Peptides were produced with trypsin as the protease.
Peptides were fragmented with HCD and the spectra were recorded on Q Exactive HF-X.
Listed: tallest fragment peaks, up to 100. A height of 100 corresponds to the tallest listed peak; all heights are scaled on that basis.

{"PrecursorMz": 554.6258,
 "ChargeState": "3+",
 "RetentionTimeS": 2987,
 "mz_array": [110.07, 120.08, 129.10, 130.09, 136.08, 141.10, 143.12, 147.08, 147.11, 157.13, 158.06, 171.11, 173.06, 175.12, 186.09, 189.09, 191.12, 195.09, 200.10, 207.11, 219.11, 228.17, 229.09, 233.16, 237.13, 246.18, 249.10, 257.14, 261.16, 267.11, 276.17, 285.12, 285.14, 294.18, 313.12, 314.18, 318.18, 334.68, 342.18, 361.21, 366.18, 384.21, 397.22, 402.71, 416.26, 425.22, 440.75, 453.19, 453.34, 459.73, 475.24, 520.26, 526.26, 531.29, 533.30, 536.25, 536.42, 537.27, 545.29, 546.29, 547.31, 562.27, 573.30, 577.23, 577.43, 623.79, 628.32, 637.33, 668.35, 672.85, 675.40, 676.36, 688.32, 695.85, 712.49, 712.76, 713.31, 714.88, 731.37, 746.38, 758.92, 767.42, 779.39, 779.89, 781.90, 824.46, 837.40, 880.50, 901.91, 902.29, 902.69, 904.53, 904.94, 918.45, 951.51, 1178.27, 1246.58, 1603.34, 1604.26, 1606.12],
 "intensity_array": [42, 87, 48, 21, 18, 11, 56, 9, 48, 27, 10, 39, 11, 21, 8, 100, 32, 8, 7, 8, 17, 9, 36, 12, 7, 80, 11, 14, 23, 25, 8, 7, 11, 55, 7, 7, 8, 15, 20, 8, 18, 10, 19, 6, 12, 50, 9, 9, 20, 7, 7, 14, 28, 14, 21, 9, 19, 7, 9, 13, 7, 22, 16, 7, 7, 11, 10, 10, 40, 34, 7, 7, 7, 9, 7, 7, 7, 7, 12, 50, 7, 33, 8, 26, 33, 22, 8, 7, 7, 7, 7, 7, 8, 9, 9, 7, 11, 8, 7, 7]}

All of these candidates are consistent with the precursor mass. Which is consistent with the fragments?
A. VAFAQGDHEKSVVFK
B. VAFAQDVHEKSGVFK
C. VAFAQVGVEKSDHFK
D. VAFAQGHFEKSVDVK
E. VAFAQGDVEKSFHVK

Best fit: D
Counting the matched b and y ions gives 9 for A, 10 for B, 9 for C, 13 for D and 9 for E.

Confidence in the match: 0.99
Identified fragments: imm. F = 120.08, y2 = 246.18, a2 = 143.12, y13^2 = 746.38, y1 = 147.11, y1-H2O = 129.10, imm. H = 110.07, b2 = 171.11, y12^2 = 672.85, y14^2 = 781.90, y1-NH3 = 130.09, y10^2 = 573.30, y11-H2O^2 = 628.32, y11^2 = 637.33, y2-H2O = 228.17, y8 = 951.51, b3 = 318.18, y3 = 361.21, y5 = 547.31, y6 = 675.40